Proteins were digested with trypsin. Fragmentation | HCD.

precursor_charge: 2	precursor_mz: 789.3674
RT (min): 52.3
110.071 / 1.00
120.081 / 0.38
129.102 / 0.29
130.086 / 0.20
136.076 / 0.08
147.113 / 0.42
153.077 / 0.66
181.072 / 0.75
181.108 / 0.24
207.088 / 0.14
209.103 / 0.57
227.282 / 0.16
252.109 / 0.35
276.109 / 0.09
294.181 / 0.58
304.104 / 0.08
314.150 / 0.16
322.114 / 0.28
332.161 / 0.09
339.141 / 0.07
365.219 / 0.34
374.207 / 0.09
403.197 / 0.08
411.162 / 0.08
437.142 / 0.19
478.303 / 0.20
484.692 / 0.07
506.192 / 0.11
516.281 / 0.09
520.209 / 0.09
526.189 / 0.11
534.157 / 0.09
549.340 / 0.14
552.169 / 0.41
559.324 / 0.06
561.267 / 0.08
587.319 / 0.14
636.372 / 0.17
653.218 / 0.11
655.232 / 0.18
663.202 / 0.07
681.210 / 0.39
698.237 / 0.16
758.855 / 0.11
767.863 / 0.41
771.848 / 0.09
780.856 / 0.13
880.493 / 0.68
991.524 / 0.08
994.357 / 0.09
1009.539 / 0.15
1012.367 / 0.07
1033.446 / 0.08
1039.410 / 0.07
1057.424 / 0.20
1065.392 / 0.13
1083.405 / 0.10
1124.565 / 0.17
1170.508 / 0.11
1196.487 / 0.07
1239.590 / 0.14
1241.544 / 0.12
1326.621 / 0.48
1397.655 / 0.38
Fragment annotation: 147.113: y1 +K, 294.181: y2 +F, 365.219: y3 +A, 478.303: y4 +L, 549.340: y5 +A, 636.372: y6 +S, 880.493: y8 +PF, 1009.539: y9 +E, 1124.565: y10 +D, 1239.590: y11 +D, 1326.621: y12 +S, 1397.655: y13 +A, 181.072: b1 +(+43.01)-H, 252.109: b2 +A, 339.141: b3 +S, 698.237: b6 +DDE, 129.102: y1-18, 130.086: y1-17, 991.524: y9-18, 506.192: b9-18^2, 153.077: a1, 780.856: parent-17^2, 314.150: internal PFS-18, 332.161: internal PFS, 403.197: internal PFSA, 516.281: internal PFSAL, 587.319: internal PFSALA, 110.071: H immonium, 120.081: F immonium
Candidates, best first:
#1 (+43.01)-HASDDEPFSALAFK | probable, 90%
Modified residues: carbamylation on the N-terminus
Elemental formula: C70H100N18O24
Theoretical neutral mass: 1576.7158 Da
Error: +2.8 ppm
Explained intensity: 62%
Bond coverage: 12 of 13
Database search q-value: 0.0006
Observed mass: 1576.720 Da
Order not shown by the fragments: P7-F8